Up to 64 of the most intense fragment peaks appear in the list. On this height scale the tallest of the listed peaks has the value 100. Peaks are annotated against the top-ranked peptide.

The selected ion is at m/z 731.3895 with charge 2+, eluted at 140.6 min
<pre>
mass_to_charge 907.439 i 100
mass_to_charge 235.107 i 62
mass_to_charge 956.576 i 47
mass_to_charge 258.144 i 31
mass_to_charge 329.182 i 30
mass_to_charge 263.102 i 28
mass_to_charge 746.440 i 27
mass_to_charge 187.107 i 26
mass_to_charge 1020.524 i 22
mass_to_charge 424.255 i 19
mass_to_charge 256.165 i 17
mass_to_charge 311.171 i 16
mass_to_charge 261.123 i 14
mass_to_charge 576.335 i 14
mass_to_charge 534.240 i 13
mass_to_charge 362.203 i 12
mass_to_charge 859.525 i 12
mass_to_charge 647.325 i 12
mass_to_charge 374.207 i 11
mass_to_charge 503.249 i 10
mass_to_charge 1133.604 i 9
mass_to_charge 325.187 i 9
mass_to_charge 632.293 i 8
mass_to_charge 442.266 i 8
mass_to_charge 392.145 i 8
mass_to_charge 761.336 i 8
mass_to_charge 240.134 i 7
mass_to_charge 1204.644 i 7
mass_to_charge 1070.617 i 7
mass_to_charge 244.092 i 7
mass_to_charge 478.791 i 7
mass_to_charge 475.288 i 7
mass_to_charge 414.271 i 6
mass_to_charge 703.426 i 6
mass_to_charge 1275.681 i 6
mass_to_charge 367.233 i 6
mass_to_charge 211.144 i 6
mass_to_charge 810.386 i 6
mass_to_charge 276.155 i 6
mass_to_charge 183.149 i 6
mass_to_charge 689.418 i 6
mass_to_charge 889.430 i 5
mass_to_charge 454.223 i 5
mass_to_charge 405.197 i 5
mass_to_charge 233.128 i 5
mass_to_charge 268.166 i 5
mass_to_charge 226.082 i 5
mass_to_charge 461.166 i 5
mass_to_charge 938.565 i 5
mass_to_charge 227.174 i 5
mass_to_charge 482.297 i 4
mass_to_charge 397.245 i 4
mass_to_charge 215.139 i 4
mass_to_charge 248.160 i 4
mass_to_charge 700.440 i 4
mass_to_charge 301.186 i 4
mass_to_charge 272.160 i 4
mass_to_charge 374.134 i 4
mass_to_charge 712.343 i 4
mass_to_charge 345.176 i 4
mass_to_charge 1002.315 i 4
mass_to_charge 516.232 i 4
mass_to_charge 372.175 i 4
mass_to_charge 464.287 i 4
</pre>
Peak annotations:
183.15  int(IP-CO)
187.11  b2
211.14  int(IP)
227.17  int(LI)
233.13  int(PY-CO)
240.13  b3-H2O
256.17  int(AAL)
258.14  b3
261.12  int(PY)
276.16  y2
301.19  a4
311.17  b4-H2O
329.18  b4
372.18  int(IEE)
374.21  int(IPY)
405.20  y3
414.27  a5
424.26  b5-H2O
442.27  b5
454.22  y7++
503.25  int(PYIE)
516.23  y4-H2O
534.24  y4
632.29  int(PYIEE)
647.33  y5
761.34  int(PYIEEE)
810.39  y6
889.43  y7-H2O
907.44  y7
1020.52  y8
1133.60  y9
1204.64  y10
1275.68  y11
First choice: SVAALIPYIEEEK
Confidence in the match: 0.90
PTMs: none
Monoisotopic mass: 1460.7763 Da
Matched intensity: 57%
Cleavages seen: 10 of 12
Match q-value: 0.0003
Source protein: Methionine synthase (metH, Q8KBD1)
Organism: Chlorobaculum tepidum

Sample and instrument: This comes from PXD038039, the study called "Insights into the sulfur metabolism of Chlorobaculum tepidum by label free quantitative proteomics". The sample derives from Chlorobaculum tepidum TLS. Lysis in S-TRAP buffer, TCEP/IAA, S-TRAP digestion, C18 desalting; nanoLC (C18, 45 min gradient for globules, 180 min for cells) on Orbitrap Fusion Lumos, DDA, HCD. The sample: material: whole cell lysate; time: 20 hours post incubation. The protease here was trypsin. Fragmentation was done with HCD.